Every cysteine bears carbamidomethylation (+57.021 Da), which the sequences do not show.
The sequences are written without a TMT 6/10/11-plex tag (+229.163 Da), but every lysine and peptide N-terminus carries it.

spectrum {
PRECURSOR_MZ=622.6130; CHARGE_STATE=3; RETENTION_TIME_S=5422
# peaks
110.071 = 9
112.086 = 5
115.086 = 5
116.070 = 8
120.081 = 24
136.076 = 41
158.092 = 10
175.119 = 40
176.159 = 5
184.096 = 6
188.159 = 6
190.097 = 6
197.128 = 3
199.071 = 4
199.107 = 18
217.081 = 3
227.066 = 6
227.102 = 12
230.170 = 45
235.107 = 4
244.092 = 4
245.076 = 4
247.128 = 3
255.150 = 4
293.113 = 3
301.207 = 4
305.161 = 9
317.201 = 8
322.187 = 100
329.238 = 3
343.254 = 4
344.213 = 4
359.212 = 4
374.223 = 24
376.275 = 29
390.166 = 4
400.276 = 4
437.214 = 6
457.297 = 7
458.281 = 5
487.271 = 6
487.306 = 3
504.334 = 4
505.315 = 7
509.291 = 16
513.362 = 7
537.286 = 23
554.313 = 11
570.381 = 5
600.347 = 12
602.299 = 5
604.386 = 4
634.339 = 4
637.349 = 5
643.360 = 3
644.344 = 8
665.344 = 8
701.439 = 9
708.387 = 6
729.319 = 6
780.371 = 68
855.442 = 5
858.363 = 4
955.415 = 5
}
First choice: SGYQDMPEYEN[+0.9840]FR
How sure: 99%
Alternative assignments: -
PTMs: deamidation on N11
Elemental formula: C79[13C]4H117N18[15N]O28S
Share of listed intensity explained: 69%
Source protein: Protein transport protein Sec23A (SEC23A, Q15436)
Measured neutral mass: 1864.817 Da
Residues the ladder does not order: Y9-E10
Peak labels: 175.119 y1, 322.187 y2, 437.214 y3, 729.319 y5, 858.363 y6, 955.415 y7, 317.201 b1, 374.223 b2, 537.286 b3, 665.344 b4, 780.371 b5, 158.092 y1-17, 305.161 y2-17, 509.291 a3, 637.349 a4, 199.107 internal PE-28, 217.081 internal EN[+0.9840]-28, 227.066 internal EN[+0.9840]-18, 227.102 internal PE, 244.092 internal QD, 245.076 internal EN[+0.9840], 293.113 internal EY, 390.166 internal PEY, 112.086 R-17 immonium, 120.081 F immonium, 136.076 Y immonium, 230.170 whole tag

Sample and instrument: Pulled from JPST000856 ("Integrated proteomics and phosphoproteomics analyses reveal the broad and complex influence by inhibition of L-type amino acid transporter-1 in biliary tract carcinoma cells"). The sample was prepared from Homo sapiens. Cells treated with JPH203 for 1 day; proteins digested, TMT-labelled, phosphopeptides enriched by immobilized metal affinity chromatography (IMAC) or whole proteome analysed; fractionated; LC-MS/MS on Q Exactive with MS2-based TMT quantitation. Sample conditions: strain: KKU-213; material: biliary tract cancer cells; extract: whole proteome. Protease for the digest: trypsin. Measured on Q Exactive.